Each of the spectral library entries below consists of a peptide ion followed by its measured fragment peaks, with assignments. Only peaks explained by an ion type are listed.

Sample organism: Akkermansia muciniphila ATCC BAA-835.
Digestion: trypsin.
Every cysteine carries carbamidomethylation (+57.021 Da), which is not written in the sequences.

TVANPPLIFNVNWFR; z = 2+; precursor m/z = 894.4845
158.092 25 y1-NH3
173.128 210 a2
175.119 28 y1
186.088 67 int AN
201.124 262 b2
211.144 16 int PL
254.150 12 b3-H2O
272.161 91 b3
308.197 32 int PPL
322.187 31 y2
358.209 19 a4
368.193 16 b4-H2O
386.204 125 b4
421.280 28 int PPLI
465.248 12 b5-H2O
466.231 50 b5-NH3
483.255 33 b5
508.267 18 y3
563.282 15 b6-NH3
622.309 39 y4
653.358 37 y10++
676.367 24 b7-NH3
701.886 999 y11++
721.378 15 y5
758.908 39 y12++
789.451 14 b8-NH3
794.427 17 y13++
806.474 19 b8
835.422 36 y6
982.490 124 y7
1095.572 45 y8
1208.656 13 y9
1305.710 121 y10
1402.764 189 y11
1516.803 12 y12
1587.843 12 y13
Conf.: 0.99

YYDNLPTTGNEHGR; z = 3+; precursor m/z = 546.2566
175.117 180 y1
232.140 286 y2
299.139 999 a2
327.134 66 b2
343.161 127 int DNL
369.195 80 y3
376.676 70 y7-H2O++
393.141 98 int YDN
436.204 101 y8++
475.730 96 y9-H2O++
476.212 52 y9-NH3++
484.731 910 y9++
498.243 69 y4
540.251 76 p-H2O+++
541.276 128 y10++
598.301 58 y11++
598.805 65 y11++ iso1
647.297 100 y12-NH3++
655.809 347 y12++
669.307 208 y6
737.337 87 y13++
770.347 192 y7
871.406 135 y8
Conf.: 0.90

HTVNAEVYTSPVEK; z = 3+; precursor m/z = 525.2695
239.114 358 b2
258.144 185 y2-H2O
262.134 73 b5++
276.153 154 y2
284.164 55 int SPV
318.147 107 b6-NH3++
320.177 71 b3-H2O
326.173 142 int PVE
326.655 140 b6++
338.177 54 b3
376.188 72 b7++
403.708 59 y7-NH3++
412.212 199 y7++
452.223 236 b4
452.743 66 y8-H2O++
453.242 72 y8-NH3++
457.730 81 b8++
472.276 590 y4
505.243 66 b5-H2O
508.255 78 b9++
523.267 559 b5
559.311 437 y5
591.277 59 b11-H2O++
634.302 158 b6-H2O
652.309 999 b6
660.360 713 y6
723.380 47 a7
733.364 104 b7-H2O
751.382 406 b7
805.414 104 y7-H2O
823.423 541 y7
922.491 139 y8
Conf.: 0.99

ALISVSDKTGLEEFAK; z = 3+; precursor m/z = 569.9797
157.133 999 a2
183.114 31 y3++
185.129 587 b2
200.139 23 y2-H2O
201.123 135 y2-NH3
218.151 76 y2
243.135 16 int LE
272.162 21 int TGL
277.116 15 int EF
298.212 95 b3
365.215 72 y3
367.232 49 b4-H2O
385.244 42 b4
432.206 17 int SDKT
476.252 15 y4-H2O
494.256 47 y4
503.268 26 y9-NH3++
511.778 57 y9++
564.299 15 p-NH3+++
603.809 24 y11-H2O++
612.811 206 y11++
623.298 54 y5
653.336 18 y12-H2O++
662.343 210 y12++
696.865 43 y13-H2O++
697.358 34 y13-NH3++
705.858 719 y13++
736.385 23 y6
753.391 25 y14-H2O++
762.403 575 y14++
793.405 82 y7
818.954 18 y15++
894.453 98 y8
1022.553 25 y9
1137.583 19 y10
1224.595 32 y11
Conf.: 0.99

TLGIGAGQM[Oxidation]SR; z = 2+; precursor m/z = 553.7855
171.111 46 int LG
187.144 999 a2
215.138 529 b2
254.146 51 b3-H2O
262.149 39 y2
272.162 638 b3
357.247 312 a4
361.663 72 y7++
385.246 109 b4
409.188 55 y3
418.210 65 y8++
437.720 50 y9-H2O++
438.207 42 y9-NH3++
442.265 34 b5
446.717 195 y9++
495.297 75 b6-H2O
503.262 56 y10++
544.776 71 p-H2O++
545.265 24 p-NH3++
577.234 22 y5-NH3
594.261 250 y5
601.302 31 y6-CH4SO
658.329 244 y7-CH4SO
665.294 84 y6
722.322 689 y7
828.430 199 y9-CH4SO
835.409 69 y8
892.429 365 y9
Conf.: 0.99